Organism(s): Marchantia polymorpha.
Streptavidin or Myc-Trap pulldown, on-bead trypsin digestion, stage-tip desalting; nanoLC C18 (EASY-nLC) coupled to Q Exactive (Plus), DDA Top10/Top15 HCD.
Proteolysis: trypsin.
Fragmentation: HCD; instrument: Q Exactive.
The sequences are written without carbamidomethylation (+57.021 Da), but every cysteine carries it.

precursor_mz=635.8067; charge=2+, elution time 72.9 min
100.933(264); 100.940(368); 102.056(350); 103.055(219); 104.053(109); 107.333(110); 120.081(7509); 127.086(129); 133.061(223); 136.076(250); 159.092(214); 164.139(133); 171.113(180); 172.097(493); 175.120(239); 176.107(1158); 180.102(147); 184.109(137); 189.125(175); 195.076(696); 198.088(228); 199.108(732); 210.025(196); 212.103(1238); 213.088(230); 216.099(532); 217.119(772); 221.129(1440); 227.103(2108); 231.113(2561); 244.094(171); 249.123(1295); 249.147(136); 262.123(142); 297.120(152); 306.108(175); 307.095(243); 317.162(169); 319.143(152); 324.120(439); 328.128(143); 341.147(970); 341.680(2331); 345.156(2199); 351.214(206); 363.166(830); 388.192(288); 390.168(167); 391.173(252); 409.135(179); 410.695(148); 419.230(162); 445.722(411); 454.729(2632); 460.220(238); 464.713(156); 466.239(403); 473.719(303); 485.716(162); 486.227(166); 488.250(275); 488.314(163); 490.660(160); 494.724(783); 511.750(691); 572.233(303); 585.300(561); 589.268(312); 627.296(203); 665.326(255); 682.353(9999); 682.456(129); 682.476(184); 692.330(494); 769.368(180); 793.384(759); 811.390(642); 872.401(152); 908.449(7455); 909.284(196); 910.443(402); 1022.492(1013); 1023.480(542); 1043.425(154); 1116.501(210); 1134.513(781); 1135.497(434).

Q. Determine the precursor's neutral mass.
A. The m/z less the proton mass (1.00728), all multiplied by 2, is 1269.599 Da.

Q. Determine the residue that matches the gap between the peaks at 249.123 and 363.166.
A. The match is asparagine (N): gap 114.043, residue mass 114.043.

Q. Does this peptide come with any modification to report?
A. The answer is no.

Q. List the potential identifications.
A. FTNPEPPRDPT (0.99)

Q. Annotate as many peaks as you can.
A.
- 682.353: y6
- 120.081: immonium F
- 908.449: y8
- 454.729: y8^2
- 231.113: b2-18
- 341.680: y6^2
- 345.156: b3-18
- 227.103: internal PE
- 221.129: a2
- 249.123: b2
- 212.103: internal NP
- 1022.492: y9
- 341.147: internal NPE
- 363.166: b3
- 1134.513: b10-17
- 217.119: y2
- 793.384: y7-18
- 199.108: y2-18
- 511.750: y9^2
- 811.390: y7
- 585.300: y5
- 216.099: internal TN
- 445.722: y8-18^2
- 466.239: internal PPRD
- 102.056: y1-18
- 589.268: b5
- 572.233: b5-17
- 488.250: y4
- 665.326: y6-17
- 460.220: b4
- 213.088: internal DP
- 198.088: internal TN-18
- 351.214: internal PPR
- 627.296: parent-17^2
- 184.109: internal NP-28

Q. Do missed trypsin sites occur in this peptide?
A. Number missed: 1, directly after R8.